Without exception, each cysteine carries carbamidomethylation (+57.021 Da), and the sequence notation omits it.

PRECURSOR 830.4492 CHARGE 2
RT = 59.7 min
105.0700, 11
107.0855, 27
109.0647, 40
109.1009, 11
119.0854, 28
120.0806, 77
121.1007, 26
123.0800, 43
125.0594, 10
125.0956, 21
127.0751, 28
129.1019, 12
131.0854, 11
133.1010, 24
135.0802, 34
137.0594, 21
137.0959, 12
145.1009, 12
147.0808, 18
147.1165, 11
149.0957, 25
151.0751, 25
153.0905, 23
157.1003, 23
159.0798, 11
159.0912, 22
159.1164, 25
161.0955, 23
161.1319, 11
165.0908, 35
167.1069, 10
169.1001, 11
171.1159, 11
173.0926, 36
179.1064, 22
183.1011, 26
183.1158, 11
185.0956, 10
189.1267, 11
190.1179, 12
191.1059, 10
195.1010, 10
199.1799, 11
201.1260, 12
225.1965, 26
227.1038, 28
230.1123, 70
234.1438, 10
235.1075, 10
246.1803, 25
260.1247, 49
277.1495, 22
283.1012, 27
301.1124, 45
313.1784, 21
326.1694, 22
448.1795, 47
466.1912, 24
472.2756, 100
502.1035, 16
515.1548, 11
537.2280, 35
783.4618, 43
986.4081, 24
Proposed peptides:
  [Carbamyl]-TSSFALNLPTLPEVK (tentative)
Peaks accounted for: imm. F (120.0806) | y1-H2O (129.1019) | y2 (246.1803) | b3-H2O (301.1124) | int. PEV (326.1694) | b4-H2O (448.1795) | b4 (466.1912) | y4 (472.2756) | b5 (537.2280) | y7 (783.4618)

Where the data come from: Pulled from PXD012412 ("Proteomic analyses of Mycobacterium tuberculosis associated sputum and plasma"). Species listed for the study: Mycobacterium tuberculosis and Homo sapiens. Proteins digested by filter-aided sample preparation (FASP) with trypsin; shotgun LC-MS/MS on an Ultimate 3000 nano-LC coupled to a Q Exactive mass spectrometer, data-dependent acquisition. The sample: material: blood plasma; extract: FASP tryptic digest. The proteins had been digested by trypsin. How were the spectra acquired? On Q Exactive, using HCD.